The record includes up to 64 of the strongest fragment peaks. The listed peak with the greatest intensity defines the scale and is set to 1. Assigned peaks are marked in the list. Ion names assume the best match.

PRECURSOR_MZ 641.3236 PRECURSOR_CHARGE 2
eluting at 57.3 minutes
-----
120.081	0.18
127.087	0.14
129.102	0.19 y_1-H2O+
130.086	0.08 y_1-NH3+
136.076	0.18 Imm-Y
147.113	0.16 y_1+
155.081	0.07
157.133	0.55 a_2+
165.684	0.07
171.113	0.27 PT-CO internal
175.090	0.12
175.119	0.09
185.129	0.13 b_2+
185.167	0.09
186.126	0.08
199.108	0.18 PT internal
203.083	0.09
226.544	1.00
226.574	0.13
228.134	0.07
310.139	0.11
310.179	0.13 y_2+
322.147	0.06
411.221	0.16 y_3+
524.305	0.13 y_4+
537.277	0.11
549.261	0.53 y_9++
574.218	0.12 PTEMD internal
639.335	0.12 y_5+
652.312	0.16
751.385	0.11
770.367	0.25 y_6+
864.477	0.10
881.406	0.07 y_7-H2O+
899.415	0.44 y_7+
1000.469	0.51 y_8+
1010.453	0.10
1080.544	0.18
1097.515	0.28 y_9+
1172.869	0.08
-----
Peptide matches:
- AIPTEMDLTYK: 99%
Modifications: none
Chemical formula: C57H92N12O19S
Calculated mass: 1280.6322 Da
Share of listed intensity explained: 59%
Order not shown by the fragments: A1-I2

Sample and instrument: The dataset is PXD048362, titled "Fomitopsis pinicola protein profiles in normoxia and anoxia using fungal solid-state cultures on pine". The sample was taken from Fomitopsis pinicola. The digesting enzyme was trypsin. The measurements were made on Orbitrap Exploris 480.